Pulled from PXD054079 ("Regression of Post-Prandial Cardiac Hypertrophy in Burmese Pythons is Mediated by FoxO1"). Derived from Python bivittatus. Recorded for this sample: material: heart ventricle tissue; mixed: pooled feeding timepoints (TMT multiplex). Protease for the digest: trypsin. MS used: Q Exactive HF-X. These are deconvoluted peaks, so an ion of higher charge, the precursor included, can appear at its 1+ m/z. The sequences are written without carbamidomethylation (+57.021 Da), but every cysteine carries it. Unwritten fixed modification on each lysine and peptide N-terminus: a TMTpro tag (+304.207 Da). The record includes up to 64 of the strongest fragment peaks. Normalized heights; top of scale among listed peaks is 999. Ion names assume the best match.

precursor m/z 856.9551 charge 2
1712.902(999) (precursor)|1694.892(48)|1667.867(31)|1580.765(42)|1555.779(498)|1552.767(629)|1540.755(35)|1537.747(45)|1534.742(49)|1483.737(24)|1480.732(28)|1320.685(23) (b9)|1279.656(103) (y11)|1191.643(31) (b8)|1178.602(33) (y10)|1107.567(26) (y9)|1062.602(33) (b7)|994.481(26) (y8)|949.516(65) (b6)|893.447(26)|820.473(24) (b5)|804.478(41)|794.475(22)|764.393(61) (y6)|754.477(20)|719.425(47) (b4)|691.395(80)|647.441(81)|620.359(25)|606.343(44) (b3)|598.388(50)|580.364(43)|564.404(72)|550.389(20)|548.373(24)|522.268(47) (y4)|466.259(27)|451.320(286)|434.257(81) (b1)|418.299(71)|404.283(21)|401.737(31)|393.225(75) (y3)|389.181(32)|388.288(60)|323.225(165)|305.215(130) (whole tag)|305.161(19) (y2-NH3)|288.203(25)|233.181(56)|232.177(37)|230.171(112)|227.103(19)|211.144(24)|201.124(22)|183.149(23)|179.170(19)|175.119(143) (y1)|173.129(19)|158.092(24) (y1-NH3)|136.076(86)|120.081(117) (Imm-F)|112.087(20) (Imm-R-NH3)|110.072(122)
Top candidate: ETALTEIEEAFR, firm
Elemental formula: C69[13C]7H122N16[15N]2O26
Bonds covered: 10 of 11
Source protein: V-type proton ATPase subunit F (ATP6V1F, A0A9F2R5W4)
Protein's organism: Python bivittatus
Measured neutral mass: 1711.896 Da
Residues the ladder does not order: A10-F11